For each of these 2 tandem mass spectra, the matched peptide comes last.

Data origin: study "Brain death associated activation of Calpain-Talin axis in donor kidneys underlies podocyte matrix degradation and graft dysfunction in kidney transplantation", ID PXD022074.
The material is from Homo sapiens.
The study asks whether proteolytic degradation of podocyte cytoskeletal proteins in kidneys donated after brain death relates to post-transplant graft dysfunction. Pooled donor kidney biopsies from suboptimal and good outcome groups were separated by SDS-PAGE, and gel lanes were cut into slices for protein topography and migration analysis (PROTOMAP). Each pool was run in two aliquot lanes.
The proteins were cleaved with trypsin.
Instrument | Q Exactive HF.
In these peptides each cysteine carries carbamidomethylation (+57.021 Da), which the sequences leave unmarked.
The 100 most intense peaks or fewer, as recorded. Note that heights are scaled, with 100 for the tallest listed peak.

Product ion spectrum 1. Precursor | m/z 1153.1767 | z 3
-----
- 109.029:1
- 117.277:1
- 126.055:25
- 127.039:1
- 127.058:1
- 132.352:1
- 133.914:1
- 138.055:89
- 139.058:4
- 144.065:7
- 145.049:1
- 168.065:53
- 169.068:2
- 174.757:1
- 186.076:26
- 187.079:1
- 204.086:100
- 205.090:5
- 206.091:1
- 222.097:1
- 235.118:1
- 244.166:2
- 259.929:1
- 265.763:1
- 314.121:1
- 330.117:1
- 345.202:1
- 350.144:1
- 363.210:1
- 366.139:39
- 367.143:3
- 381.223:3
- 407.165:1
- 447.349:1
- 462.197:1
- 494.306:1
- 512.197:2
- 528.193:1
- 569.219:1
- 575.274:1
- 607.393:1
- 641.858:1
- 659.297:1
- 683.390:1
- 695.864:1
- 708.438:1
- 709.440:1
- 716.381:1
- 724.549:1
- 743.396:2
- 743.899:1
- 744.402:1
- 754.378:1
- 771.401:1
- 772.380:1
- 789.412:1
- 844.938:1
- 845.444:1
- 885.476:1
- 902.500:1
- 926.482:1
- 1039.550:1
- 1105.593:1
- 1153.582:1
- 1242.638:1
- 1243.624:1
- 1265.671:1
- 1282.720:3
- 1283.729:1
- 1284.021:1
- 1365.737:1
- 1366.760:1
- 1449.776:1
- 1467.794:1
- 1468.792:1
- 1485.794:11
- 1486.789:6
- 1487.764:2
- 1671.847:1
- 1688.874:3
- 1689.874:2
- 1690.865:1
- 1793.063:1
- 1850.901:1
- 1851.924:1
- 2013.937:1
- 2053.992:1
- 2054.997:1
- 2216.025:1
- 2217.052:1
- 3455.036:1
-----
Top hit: AEFN(HexNAc6Hex5Fuc1)ITLIHPK
Match confidence: fairly high, 90%
Fragment annotation: [(138.055, "HexNAc fragment"), (139.058, "HexNAc fragment 13C"), (144.065, "HexNAc fragment"), (168.065, "HexNAc-2H2O"), (169.068, "HexNAc-2H2O 13C"), (186.076, "HexNAc-H2O"), (187.079, "HexNAc-H2O 13C"), (204.086, "HexNAc"), (205.090, "HexNAc 13C"), (206.091, "HexNAc 13C2"), (235.118, "internal HP"), (244.166, "y2"), (366.139, "HexHexNAc"), (367.143, "HexHexNAc 13C"), (381.223, "y3"), (512.197, "HexHexNAcFuc"), (708.438, "y6"), (709.440, "y6 13C"), (743.396, "Y1²⁺"), (743.899, "Y1²⁺ 13C"), (744.402, "Y1²⁺ 13C2"), (1282.720, "Y0"), (1283.729, "Y0 13C"), (1485.794, "Y1"), (1486.789, "Y1 13C"), (1688.874, "Y2"), (1689.874, "Y2 13C"), (1690.865, "Y2 13C2")]

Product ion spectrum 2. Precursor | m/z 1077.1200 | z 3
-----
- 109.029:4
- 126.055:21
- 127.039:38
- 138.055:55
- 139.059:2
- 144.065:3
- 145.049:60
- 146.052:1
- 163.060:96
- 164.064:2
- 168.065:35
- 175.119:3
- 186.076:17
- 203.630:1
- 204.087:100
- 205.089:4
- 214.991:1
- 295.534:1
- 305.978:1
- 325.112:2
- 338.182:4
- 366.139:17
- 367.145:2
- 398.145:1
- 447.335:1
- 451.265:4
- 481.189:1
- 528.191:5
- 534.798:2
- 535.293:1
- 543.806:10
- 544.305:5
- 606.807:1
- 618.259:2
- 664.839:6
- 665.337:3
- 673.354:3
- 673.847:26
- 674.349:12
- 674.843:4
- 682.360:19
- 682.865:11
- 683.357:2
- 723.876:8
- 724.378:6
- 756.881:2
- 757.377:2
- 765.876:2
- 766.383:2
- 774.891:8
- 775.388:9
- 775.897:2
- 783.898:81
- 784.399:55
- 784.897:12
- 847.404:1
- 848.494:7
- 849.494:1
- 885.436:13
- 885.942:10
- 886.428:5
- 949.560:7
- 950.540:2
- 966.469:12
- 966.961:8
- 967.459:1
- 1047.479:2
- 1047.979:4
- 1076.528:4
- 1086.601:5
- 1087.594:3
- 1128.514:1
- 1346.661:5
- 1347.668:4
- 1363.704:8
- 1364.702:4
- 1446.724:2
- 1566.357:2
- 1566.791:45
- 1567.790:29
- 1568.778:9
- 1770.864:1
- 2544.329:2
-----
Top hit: YN(HexNAc2Hex9)HTGQVIIYR isolated at M+1
Match confidence: fairly high, 90%
Fragment annotation: [(138.055, "HexNAc fragment"), (139.059, "HexNAc fragment 13C"), (144.065, "HexNAc fragment"), (168.065, "HexNAc-2H2O"), (175.119, "y1"), (186.076, "HexNAc-H2O"), (204.087, "HexNAc"), (205.089, "HexNAc 13C"), (338.182, "y2"), (366.139, "HexHexNAc"), (367.145, "HexHexNAc 13C"), (398.145, "b3-NH3"), (451.265, "y3"), (528.191, "Hex2HexNAc"), (534.798, "y9-H2O²⁺"), (535.293, "y9-NH3²⁺"), (543.806, "y9²⁺"), (544.305, "y9²⁺ 13C"), (682.360, "Y0²⁺"), (682.865, "Y0²⁺ 13C"), (783.898, "Y1²⁺"), (784.399, "Y1²⁺ 13C"), (784.897, "Y1²⁺ 13C2"), (848.494, "y7"), (849.494, "y7 13C"), (885.436, "Y2²⁺"), (885.942, "Y2²⁺ 13C"), (966.469, "Y3²⁺"), (1047.479, "Y4²⁺"), (1047.979, "Y4²⁺ 13C"), (1086.601, "y9"), (1128.514, "Y5²⁺"), (1363.704, "Y0"), (1364.702, "Y0 13C"), (1566.791, "Y1"), (1567.790, "Y1 13C")]